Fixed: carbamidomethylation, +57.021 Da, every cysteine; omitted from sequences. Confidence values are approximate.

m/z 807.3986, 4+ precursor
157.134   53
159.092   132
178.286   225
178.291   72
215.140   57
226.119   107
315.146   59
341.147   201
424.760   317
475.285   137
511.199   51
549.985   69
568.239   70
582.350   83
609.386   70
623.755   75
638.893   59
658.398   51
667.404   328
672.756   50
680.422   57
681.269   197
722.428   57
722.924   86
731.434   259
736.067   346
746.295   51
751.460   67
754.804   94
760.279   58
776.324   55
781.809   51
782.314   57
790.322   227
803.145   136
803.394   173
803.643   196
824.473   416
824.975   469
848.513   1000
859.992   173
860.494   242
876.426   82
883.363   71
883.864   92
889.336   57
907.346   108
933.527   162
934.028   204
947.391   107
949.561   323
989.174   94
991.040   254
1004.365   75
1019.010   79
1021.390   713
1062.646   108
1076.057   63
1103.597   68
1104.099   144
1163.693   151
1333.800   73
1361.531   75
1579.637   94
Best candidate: MDMHSGTFNPQDFAWQGLTLTPAAAIHIR
Confidence in the match: firm
Mass error: +5.1 ppm | Source protein: Iron-sulfur cluster assembly protein SufA (sufA, P77667) | Neutral mass: 3225.565 Da | Stretches of unproven order: M1-T7, P10-Q11, A25-R29
Fragment ions: W immonium = 159.09 | int(LT) = 215.14 | int(PQ) = 226.12 | int(WQ) = 315.15 | int(PQD) = 341.15 | y8++ = 424.76 | y9++ = 475.29 | b9++ = 511.20 | y15+++ = 549.99 | y11++ = 582.35 | y5 = 609.39 | b11++ = 623.76 | y12++ = 638.89 | y13-H2O++ = 658.40 | y13++ = 667.40 | b12-NH3++ = 672.76 | y6 = 680.42 | b12++ = 681.27 | y14-H2O++ = 722.43 | y14-NH3++ = 722.92 | y14++ = 731.43 | y20+++ = 736.07 | b13-NH3++ = 746.30 | y7 = 751.46 | b13++ = 754.80 | b7 = 760.28 | b14-NH3++ = 781.81 | b14-NH3++ isotope = 782.31 | b14++ = 790.32 | precursor-NH3++++ = 803.15 | precursor-NH3++++ isotope = 803.39 | precursor-NH3++++ 2nd isotope = 803.64 | y15++ = 824.47 | y15++ isotope = 824.98 | y8 = 848.51 | y16++ = 859.99 | y16++ isotope = 860.49 | b15++ = 883.36 | b15++ isotope = 883.86 | b8-H2O = 889.34 | b8 = 907.35 | y17++ = 933.53 | y17++ isotope = 934.03 | b16++ = 947.39 | y9 = 949.56 | y18++ = 991.04 | b9-NH3 = 1004.37 | b9 = 1021.39 | y10 = 1062.65 | y20++ = 1103.60 | y20++ isotope = 1104.10 | y11 = 1163.69 | y13 = 1333.80 | b12 = 1361.53 | b14 = 1579.64

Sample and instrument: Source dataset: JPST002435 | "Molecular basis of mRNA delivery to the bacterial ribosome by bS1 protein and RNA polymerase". Source organism: Escherichia coli. Conditions of this sample: fraction: peptide SEC fraction 6. The digestion used trypsin. How were the spectra acquired? On Orbitrap Fusion Lumos, using HCD.